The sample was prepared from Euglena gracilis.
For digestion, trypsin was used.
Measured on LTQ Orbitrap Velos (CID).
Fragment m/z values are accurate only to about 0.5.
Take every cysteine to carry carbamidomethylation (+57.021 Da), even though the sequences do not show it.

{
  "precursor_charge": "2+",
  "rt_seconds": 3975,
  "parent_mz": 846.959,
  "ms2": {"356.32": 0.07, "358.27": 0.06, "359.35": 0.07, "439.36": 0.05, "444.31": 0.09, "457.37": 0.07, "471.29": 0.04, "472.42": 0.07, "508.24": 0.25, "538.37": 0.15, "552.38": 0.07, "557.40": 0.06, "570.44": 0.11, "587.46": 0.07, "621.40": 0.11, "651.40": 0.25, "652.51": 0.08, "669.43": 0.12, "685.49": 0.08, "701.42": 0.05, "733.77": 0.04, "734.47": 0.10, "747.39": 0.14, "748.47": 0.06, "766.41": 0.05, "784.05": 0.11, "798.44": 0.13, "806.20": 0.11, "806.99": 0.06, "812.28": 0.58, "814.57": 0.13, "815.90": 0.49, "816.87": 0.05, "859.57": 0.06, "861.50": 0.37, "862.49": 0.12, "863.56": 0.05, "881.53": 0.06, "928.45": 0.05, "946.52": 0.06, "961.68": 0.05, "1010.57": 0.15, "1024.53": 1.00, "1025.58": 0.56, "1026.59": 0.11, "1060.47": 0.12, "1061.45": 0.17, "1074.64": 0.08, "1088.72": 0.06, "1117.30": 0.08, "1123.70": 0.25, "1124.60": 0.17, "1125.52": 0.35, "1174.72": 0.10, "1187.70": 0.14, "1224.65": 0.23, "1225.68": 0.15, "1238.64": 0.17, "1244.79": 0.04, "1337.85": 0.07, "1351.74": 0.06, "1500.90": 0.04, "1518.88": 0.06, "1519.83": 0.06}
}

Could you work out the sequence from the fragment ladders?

The precursor appears at m/z 846.959 with charge 2+; its neutral mass is 1691.903 Da.

Series: y; read from: C-terminus; start: water plus a proton (19.018):
y? 359.35: +340.33 = a gap, left open
y? 472.42: +113.07 = L/I
y? 587.46: +115.04 = D
y? 747.39: +159.93 = C(+57.02)
y? 861.50: +114.11 = N
y? 1024.53: +163.03 = Y
y? 1123.70: +99.17 = V
y? 1224.65: +100.95 = T
y? 1337.85: +113.20 = L/I
MH+ - last y ion: 355.06 = a gap, left open

b series, N-terminal residue first, counted from a proton (1.007):
b? 356.32: +355.31 = a gap, left open
b? 570.44: +214.12 = maybe D + V, or L/I + T; order not shown
b? 669.43: +98.99 = V
b? 946.52: +277.09 = maybe N + Y; order not shown
b? 1518.88: +572.36 = a gap, left open
Remaining mass between the last b ion and MH+ - H2O: 156.02 = R

Joining the ladders at b 1518.88 and y 359.35: 184.31 = maybe A + L/I, or P + S; order not shown

Partial sequence: [355.31]LTVYNCDL[184.31]R. I and L are not distinguished.

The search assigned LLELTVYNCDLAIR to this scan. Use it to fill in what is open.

- LLE: calculated 355.211, observed 355.31
- AI: calculated 184.121, observed 184.31
Peptide mass: 1691.892 Da (calculated).

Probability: 0.99
Annotation:
- y3, 359.35
- y4, 472.42
- y5, 587.46
- y6, 747.39
- y7, 861.50
- y8, 1024.53
- y9, 1123.70
- y10, 1224.65
- y11, 1337.85
- b3, 356.32
- b5, 570.44
- b6, 669.43
- b8, 946.52
- b13, 1518.88
- b5-H2O, 552.38
- b6-H2O, 651.40
- b7-H2O, 814.57
- b8-H2O, 928.45
- b9-H2O, 1088.72
- b13-H2O, 1500.90
- b6-H2O iso1, 652.51
- y6 iso1, 748.47
- y7 iso1, 862.49
- y8 iso1, 1025.58
- y9 iso1, 1124.60
- y10 iso1, 1225.68
- b13 iso1, 1519.83